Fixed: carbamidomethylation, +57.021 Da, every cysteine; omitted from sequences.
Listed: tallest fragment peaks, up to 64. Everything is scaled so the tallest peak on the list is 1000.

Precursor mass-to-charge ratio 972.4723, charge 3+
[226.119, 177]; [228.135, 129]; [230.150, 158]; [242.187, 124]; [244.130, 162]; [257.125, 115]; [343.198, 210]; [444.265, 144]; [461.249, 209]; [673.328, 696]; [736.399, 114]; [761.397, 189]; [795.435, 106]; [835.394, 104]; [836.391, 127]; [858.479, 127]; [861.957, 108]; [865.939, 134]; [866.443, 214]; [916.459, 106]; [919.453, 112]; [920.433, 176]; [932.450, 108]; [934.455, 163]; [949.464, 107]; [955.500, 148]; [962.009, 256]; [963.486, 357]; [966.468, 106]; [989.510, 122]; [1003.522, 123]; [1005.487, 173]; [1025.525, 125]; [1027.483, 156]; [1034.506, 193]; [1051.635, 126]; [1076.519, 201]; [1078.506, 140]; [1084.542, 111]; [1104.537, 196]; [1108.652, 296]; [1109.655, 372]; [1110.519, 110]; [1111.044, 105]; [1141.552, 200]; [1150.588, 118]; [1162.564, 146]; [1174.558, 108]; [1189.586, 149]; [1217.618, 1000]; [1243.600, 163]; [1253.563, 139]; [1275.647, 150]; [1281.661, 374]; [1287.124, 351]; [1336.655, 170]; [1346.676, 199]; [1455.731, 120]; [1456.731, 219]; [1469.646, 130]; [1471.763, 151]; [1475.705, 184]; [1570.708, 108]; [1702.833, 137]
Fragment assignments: 858.479 [y7], 1217.618 [y10 +PFD], 861.957 [y14(2+)], 1084.542 [y19(2+)], 1141.552 [y20(2+) +N], 1243.600 [y22(2+) +GF], 1287.124 [y23(2+) +S], 1336.655 [y24(2+) +V], 244.130 [b2 +DK], 343.198 [b3 +V], 835.394 [b8], 1469.646 [b14], 1570.708 [b15 +T], 955.500 [y8-H2O], 226.119 [b2-H2O], 966.468 [p-H2O(3+)]
Plausible peptides:
- DKVSGFNSGADDYLTKPFDLEELQAR [very likely, 90%]
Mods: none; Chemical formula: C128H195N33O45; Theoretical neutral mass: 2914.3985 Da; Error: -1.2 ppm; Share of listed intensity explained: 28%; Bonds covered: 11 of 25

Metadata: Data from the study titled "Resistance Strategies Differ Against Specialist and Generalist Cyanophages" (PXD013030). Sample conditions: organism: Synechococcus; treatment: cyanophage infection. The proteins had been digested by trypsin. Measured on Q Exactive (HCD).